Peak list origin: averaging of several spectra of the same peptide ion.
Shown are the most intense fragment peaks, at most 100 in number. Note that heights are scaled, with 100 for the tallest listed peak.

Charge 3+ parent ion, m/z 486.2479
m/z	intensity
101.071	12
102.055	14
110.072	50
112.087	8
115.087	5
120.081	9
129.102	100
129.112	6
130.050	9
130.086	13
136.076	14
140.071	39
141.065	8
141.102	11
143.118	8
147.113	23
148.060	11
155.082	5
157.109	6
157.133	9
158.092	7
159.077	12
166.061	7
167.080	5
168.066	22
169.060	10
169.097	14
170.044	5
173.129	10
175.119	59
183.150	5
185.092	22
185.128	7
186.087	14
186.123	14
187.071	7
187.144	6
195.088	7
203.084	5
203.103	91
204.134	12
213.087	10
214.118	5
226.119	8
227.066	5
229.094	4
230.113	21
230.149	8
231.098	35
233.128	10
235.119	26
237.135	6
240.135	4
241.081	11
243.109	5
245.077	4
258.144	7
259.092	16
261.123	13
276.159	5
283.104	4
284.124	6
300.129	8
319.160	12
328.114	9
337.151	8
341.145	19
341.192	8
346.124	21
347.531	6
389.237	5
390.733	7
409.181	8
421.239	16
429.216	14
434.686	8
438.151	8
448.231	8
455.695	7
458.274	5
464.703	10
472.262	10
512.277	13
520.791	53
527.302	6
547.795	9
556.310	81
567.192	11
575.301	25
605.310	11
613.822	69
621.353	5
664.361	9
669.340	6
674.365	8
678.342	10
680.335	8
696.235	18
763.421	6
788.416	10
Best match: TEDAPYVHNVRR
Confidence: almost certain, 99%
Modifications: none | Share of listed intensity explained: 49% | Bond coverage: 7 of 11 | From protein: Low affinity potassium transport system protein Kup (kup, P63183) | Protein's organism: Escherichia coli | Order taken from the database: V7-R11
Ion assignments:
| m/z | ion |
|---|---|
| 102.055 | imm E |
| 110.072 | imm H |
| 112.087 | imm R-NH3 |
| 129.112 | imm R |
| 136.076 | imm Y |
| 141.102 | AP-CO internal |
| 157.109 | y1-H2O |
| 158.092 | y1-NH3 |
| 159.077 | DA-CO internal |
| 169.097 | AP internal |
| 175.119 | y1 |
| 186.123 | NV-CO internal |
| 187.071 | DA internal |
| 203.103 | a2 |
| 213.087 | b2-H2O |
| 214.118 | NV internal |
| 227.066 | ED-H2O internal |
| 231.098 | b2 |
| 233.128 | PY-CO internal |
| 237.135 | VH internal |
| 245.077 | ED internal |
| 261.123 | PY internal |
| 284.124 | DAP internal |
| 328.114 | b3-H2O |
| 346.124 | b3 |
| 390.733 | y6²⁺ |
| 472.262 | y7²⁺ |
| 512.277 | y8-NH3²⁺ |
| 520.791 | y8²⁺ |
| 527.302 | y4-NH3 |
| 547.795 | y9-NH3²⁺ |
| 556.310 | y9²⁺ |
| 605.310 | y10-NH3²⁺ |
| 613.822 | y10²⁺ |
| 664.361 | y5-NH3 |
| 669.340 | y11-H2O²⁺ |
| 678.342 | y11²⁺ |

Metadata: Sample species: Escherichia coli. Ion dissociation was performed by HCD.